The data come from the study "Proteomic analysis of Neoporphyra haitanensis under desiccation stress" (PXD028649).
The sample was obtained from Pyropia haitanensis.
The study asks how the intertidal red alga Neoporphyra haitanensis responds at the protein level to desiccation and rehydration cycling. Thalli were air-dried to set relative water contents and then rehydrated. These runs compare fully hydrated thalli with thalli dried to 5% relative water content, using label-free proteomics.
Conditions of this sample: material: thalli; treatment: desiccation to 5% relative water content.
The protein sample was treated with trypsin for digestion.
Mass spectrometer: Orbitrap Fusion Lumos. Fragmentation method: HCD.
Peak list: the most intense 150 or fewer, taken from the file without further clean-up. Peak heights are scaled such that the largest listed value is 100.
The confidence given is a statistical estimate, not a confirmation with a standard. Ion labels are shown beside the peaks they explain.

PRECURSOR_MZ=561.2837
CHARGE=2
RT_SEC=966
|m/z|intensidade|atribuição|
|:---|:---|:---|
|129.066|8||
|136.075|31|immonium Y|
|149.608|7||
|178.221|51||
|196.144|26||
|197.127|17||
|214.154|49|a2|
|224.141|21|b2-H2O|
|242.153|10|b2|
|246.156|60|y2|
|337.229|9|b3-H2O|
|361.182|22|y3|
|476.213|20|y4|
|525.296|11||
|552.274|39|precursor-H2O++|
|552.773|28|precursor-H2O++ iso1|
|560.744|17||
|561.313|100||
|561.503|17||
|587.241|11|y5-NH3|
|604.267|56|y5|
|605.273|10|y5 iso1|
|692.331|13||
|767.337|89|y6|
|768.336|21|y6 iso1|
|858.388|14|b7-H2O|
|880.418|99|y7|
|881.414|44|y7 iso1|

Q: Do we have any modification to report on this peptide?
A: The answer is no.

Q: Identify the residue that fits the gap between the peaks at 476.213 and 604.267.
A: Taking the difference yields 128.054, in agreement with glutamine (Q), residue mass 128.059.

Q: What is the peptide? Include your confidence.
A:
#1 QILYQDDAR (0.99)